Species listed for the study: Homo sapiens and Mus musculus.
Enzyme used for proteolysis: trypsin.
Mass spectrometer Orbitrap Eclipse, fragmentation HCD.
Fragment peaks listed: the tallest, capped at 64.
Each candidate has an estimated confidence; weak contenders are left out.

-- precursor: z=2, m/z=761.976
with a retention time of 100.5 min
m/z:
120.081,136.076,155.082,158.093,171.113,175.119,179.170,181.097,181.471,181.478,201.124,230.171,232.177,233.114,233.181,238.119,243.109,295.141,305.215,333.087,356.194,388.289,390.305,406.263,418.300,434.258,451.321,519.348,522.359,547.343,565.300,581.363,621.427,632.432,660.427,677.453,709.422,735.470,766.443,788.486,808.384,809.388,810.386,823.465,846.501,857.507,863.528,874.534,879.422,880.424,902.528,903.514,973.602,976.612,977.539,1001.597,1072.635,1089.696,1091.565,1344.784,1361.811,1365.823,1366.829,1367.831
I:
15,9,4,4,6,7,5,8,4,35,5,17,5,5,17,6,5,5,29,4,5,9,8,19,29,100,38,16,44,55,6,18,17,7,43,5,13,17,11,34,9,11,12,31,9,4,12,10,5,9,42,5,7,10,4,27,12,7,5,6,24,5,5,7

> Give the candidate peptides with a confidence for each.
[TMTpro]-EILQNVAK[TMTpro]
Match confidence: 99%

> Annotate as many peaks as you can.
171.113,int. VA
243.109,int. QN
305.215,cleaved tag
356.194,int. LQN
406.263,a1
434.258,b1
451.321,y1
519.348,a2
522.359,y2
547.343,b2
621.427,y3
632.432,a3
660.427,b3
735.470,y4
788.486,b4
846.501,y5-17
863.528,y5
874.534,a5
902.528,b5
973.602,a6
976.612,y6
1001.597,b6
1072.635,b7
1089.696,y7

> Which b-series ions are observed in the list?
b1, b2, b3, b4, b5, b6 and b7.

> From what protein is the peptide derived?
Rapamycin-insensitive companion of mTOR (Rictor, Q6QI06, Mus musculus), residues 40 to 47.

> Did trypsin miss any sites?
No site was missed.